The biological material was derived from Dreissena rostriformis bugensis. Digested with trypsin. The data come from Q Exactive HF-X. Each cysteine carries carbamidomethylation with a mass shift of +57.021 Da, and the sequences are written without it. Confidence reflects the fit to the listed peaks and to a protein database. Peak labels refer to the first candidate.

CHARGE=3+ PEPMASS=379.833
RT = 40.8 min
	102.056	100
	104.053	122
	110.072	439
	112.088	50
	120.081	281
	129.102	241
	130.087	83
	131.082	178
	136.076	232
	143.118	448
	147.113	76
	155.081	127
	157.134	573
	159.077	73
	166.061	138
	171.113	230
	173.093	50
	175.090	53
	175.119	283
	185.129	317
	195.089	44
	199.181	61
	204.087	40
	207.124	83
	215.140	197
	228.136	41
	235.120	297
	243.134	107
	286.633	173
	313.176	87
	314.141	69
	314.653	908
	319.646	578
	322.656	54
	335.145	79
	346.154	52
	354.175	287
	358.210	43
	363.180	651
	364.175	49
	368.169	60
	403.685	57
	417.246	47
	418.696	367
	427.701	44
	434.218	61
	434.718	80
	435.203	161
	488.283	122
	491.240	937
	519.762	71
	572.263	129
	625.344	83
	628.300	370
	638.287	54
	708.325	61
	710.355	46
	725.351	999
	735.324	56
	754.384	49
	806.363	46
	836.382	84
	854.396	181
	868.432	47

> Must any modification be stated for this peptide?
No.

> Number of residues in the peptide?
Residue count: 9.

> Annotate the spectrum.
175.119 -> y1 +R, 435.203 -> y3 +ME, 572.263 -> y4 +H, 286.633 -> y4^2, 735.324 -> y5 +Y, 368.169 -> y5^2, 806.363 -> y6 +A, 403.685 -> y6^2, 102.056 -> a1, 173.093 -> a2, 104.053 -> Imm-M, 110.072 -> Imm-H, 112.088 -> Imm-R-NH3, 136.076 -> Imm-Y

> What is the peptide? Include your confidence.
EAMAYHMER
Match confidence: confident, 99%
Probable co-eluting peptide: VAIEPHGVCR, charge 3, m/z 379.87; its peaks: 171.113 -> b2, 434.218 -> y3, 491.240 -> y4, 628.300 -> y5, 725.351 -> y6, 854.396 -> y7